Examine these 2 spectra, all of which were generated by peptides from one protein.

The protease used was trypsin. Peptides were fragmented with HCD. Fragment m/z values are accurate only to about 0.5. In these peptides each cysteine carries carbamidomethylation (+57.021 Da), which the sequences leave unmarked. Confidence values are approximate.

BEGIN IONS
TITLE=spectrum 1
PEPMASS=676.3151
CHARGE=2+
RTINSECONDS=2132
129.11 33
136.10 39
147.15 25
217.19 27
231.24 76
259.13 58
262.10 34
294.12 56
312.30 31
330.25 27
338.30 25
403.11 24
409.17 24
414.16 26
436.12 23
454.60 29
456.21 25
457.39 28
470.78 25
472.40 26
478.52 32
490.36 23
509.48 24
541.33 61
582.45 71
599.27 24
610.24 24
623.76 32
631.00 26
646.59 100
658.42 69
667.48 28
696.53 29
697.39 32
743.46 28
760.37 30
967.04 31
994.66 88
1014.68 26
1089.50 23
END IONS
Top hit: EEVSM[Oxidation]NPAALM[Oxidation]K
Confidence: very strong, 99%
Ion assignments: 147.15 [y1], 294.12 [y2], 478.52 [y4], 646.59 [y6], 760.37 [y7], 454.60 [y8^2+], 994.66 [y9], 259.13 [b2], 129.11 [y1-18], 743.46 [y7-17], 231.24 [a2], 330.25 [a3], 667.48 [prec-18^2+]

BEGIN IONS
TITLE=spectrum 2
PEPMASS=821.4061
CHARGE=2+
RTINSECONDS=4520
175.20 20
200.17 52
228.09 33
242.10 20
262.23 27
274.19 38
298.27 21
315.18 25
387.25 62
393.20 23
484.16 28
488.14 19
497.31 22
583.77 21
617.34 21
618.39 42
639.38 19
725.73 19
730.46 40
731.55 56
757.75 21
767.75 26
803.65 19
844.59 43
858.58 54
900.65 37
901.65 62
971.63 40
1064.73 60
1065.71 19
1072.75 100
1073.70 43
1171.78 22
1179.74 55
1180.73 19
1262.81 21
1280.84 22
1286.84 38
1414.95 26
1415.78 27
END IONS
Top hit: NLGADVTILQDDPDR
Confidence: very strong, 99%
Ion assignments: 175.20 [y1], 387.25 [y3], 617.34 [y5], 858.58 [y7], 971.63 [y8], 1072.75 [y9], 1171.78 [y10], 1286.84 [y11], 1414.95 [y13], 228.09 [b2], 767.75 [b8-17], 200.17 [a2], 1073.70 [y9 isotope], 1415.78 [y13 isotope]

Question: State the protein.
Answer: NADPH quinone oxidoreductase, putative (DR_1061, Q9RVG8).

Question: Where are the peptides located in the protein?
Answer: NLGADVTILQDDPDR (245-259), EEVSMNPAALMK (306-317).

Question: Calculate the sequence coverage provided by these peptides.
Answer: The covered part amounts to 27 of 388 residues (7%).